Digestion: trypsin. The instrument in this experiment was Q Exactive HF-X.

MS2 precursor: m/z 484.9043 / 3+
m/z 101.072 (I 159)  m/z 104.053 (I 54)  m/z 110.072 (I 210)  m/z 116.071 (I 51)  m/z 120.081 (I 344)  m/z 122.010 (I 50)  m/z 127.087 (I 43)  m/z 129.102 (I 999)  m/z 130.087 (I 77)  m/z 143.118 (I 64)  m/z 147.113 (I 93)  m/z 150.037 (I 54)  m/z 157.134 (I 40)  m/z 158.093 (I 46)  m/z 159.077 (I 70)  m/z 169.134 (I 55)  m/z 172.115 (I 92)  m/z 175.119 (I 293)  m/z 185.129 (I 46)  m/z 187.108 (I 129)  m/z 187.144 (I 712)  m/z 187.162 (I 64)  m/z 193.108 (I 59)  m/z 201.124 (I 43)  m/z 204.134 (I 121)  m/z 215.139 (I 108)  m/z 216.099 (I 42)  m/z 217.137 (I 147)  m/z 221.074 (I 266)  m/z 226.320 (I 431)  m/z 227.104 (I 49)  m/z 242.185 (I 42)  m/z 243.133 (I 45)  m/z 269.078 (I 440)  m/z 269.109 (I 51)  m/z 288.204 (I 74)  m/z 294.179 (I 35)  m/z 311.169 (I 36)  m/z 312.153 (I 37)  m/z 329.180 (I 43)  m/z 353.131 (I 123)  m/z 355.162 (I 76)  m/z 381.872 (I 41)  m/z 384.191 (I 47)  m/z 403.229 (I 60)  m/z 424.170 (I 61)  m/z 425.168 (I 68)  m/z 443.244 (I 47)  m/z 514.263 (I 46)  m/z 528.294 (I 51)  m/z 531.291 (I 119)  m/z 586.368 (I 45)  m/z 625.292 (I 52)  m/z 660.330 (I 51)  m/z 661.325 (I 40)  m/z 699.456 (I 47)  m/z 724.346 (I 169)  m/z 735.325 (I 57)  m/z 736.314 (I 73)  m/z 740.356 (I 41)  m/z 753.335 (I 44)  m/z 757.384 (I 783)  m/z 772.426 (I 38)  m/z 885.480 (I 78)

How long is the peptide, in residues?
Length: 12 residues.

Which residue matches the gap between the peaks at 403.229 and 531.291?
Taking the difference yields 128.062, in agreement with glutamine (Q), residue mass 128.059.

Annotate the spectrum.
- 101.072: immonium Q
- 120.081: immonium F
- 122.010: a1
- 158.093: y1-NH3
- 175.119: y1
- 269.078: a2
- 355.162: int. PEQ
- 403.229: y3
- 443.244: y7^2
- 514.263: y4-NH3
- 528.294: y9^2
- 531.291: y4
- 660.330: y5
- 740.356: y6-NH3
- 757.384: y6
- 885.480: y7

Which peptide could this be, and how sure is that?
C(+45.99)FTGLKPEQVER
Assignment confidence: 0.99

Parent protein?
Aspartate aminotransferase, mitochondrial (GOT2, P00505), residues 382 to 393.

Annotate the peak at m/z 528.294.
m/z 528.294 represents y9^2, namely the last 9 residues (GLKPEQVER), charge 2+.

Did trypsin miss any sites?
Count: 0.